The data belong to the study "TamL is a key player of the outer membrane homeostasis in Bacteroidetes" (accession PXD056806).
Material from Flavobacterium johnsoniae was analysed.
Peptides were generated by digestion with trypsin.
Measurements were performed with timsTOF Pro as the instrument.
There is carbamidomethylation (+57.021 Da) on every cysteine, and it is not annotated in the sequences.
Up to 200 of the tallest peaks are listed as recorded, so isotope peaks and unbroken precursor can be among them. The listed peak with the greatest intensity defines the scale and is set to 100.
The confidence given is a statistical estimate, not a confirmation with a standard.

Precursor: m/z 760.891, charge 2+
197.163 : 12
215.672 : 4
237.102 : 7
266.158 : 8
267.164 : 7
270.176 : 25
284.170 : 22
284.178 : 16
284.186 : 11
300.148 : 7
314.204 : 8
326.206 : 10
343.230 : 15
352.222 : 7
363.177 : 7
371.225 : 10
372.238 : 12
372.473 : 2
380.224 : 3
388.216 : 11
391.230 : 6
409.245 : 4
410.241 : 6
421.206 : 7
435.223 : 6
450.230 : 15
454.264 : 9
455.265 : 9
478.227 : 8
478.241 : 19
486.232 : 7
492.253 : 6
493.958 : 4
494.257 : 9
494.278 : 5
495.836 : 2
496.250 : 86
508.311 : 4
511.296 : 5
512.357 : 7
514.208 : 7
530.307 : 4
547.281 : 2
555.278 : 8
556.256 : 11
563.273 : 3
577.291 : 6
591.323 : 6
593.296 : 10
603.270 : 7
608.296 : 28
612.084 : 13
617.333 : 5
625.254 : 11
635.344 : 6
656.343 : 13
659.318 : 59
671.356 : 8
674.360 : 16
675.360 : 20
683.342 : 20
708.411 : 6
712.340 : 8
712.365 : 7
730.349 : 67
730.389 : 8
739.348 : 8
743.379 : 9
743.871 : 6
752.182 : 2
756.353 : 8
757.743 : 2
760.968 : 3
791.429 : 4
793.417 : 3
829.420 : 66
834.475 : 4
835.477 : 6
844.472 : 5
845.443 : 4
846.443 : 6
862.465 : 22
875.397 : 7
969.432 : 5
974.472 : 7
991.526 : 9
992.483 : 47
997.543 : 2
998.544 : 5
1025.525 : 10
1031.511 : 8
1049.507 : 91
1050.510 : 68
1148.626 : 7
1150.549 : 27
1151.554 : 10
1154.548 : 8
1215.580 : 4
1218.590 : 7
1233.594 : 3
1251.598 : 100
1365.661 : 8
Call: GVLTTGYVAYPDHK (high)
PTMs: none
Theoretical neutral mass: 1519.7671 Da
Fragment ions: 284.170 is y2+; 314.204 is internal VLT; 371.225 is b4+; 421.206 is internal TGYV; 454.264 is b5-H2O+; 478.241 is y4-H2O+; 496.250 is y4+; 659.318 is y5+; 712.340 is y6-H2O+; 730.349 is y6+; 791.429 is b8+; 829.420 is y7+; 834.475 is a9+; 862.465 is b9+; 974.472 is y8-H2O+; 992.483 is y8+; 1025.525 is b10+; 1049.507 is y9+; 1050.510 is y9+ isotope; 1150.549 is y10+; 1151.554 is y10+ isotope; 1233.594 is y11-H2O+; 1251.598 is y11+